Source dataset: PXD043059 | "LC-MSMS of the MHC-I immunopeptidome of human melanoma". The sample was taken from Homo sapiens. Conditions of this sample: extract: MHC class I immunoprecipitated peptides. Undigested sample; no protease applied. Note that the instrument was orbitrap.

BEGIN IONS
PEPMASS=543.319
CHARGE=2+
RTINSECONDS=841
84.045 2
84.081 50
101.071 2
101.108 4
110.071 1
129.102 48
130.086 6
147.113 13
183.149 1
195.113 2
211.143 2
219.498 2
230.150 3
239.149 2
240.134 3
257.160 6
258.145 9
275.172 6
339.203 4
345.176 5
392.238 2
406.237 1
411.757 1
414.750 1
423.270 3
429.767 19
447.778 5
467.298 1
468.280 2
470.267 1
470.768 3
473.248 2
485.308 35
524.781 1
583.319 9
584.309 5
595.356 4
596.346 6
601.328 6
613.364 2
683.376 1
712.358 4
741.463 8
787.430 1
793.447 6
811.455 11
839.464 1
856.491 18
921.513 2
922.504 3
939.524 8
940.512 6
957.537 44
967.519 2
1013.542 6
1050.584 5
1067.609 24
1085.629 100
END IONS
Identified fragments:
- 147.113: y1+
- 275.172: y2+
- 485.308: y4+
- 613.364: y5+
- 741.463: y6+
- 856.491: y7+
- 957.537: y8+
- 230.150: b2+
- 345.176: b3+
- 601.328: b5+
- 811.455: b7+
- 406.237: b7++
- 939.524: b8+
- 470.267: b8++
- 129.102: y1-H2O+
- 130.086: y1-NH3+
- 257.160: y2-H2O+
- 258.145: y2-NH3+
- 467.298: y4-H2O+
- 468.280: y4-NH3+
- 596.346: y5-NH3+
- 839.464: y7-NH3+
- 940.512: y8-NH3+
- 583.319: b5-H2O+
- 584.309: b5-NH3+
- 793.447: b7-H2O+
- 921.513: b8-H2O+
- 922.504: b8-NH3+
- 101.108: a1+
- 1085.629: precursor+
- 183.149: internal PL-CO
- 211.143: internal PL
- 339.203: internal QPL
- 84.045: imm Q-NH3
- 84.081: imm K-NH3
- 101.071: imm Q
Candidates:
1) KTDKQPLQK (prob. 99%)
Modifications: none
Calculated monoisotopic mass: 1084.6241 Da
Matched intensity: 82%
Backbone bonds with an ion: 7 of 8
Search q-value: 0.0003
Source protein: Leucine--tRNA ligase, cytoplasmic (LARS1, Q9P2J5)
Measured neutral mass: 1084.623 Da
Residues the ladder does not order: P6-L7